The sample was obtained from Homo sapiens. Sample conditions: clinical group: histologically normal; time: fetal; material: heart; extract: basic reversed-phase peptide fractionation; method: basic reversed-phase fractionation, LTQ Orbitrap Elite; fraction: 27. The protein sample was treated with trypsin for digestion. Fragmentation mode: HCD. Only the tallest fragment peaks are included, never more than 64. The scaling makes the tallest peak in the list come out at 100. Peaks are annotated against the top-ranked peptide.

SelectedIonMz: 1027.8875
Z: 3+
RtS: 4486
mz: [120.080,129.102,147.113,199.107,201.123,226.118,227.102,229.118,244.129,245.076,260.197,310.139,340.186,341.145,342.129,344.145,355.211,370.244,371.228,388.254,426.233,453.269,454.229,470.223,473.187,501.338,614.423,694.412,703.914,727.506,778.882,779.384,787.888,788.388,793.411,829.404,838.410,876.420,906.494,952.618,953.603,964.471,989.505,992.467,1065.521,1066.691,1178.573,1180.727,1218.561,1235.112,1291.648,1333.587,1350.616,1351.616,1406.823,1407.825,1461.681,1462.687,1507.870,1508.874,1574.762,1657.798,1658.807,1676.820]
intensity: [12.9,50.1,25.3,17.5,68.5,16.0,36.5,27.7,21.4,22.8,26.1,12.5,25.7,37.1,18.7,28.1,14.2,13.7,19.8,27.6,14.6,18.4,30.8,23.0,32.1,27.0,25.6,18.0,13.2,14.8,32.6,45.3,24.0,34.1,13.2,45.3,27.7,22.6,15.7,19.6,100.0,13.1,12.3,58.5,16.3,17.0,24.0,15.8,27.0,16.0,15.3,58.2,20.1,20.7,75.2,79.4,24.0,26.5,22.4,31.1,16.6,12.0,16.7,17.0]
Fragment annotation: 147.11 is y1; 260.20 is y2; 388.25 is y3; 501.34 is y4; 614.42 is y5; 727.51 is y6; 953.60 is y8; 1066.69 is y9; 1180.73 is y10; 1406.82 is y12; 703.91 is y12++; 1507.87 is y13; 229.12 is b2; 344.15 is b3; 473.19 is b4; 829.40 is b7; 992.47 is b8; 1218.56 is b10; 1333.59 is b11; 1461.68 is b12; 1574.76 is b13; 787.89 is b13++; 838.41 is b14++; 129.10 is y1-H2O; 370.24 is y3-H2O; 371.23 is y3-NH3; 778.88 is b13-H2O++; 1657.80 is b14-H2O; 201.12 is a2; 964.47 is a8; 199.11 is internal TP; 227.10 is internal PE; 244.13 is internal DK; 245.08 is internal DE; 340.19 is internal LPQ(deam); 341.15 is internal PEN; 342.13 is internal PED; 453.27 is internal LPQ(deam)I; 454.23 is internal PENL; 470.22 is internal PEDK; 694.41 is internal PQ(deam)ILLQ; 779.38 is b13-H2O++ iso1; 788.39 is b13++ iso1; 1407.83 is y12 iso1; 1462.69 is b12 iso1; 1508.87 is y13 iso1; 1658.81 is b14-H2O iso1
Possible identities:
* DLDELSRYPEDKITPENLPQ(deam)ILLQLK (0.85)
* DLDELSRYPEDKITPEN(deam)LPQILLQLK (0.15)
Same sequence; the site is what is uncertain.
PTMs: deamidation on Q20 | Calculated mass: 3080.6281 Da | Precursor error: +4.1 ppm | Matched intensity: 84% | Cleavages seen: 19 of 25 | Source protein: Matrin-3 (MATR3, P43243) | Position in protein: 121-146 | Organism: Homo sapiens | Neutral mass: 3080.641 Da | Order taken from the database: D1-L2, L5-R7, P9-E10, P15-E16, P19-Q20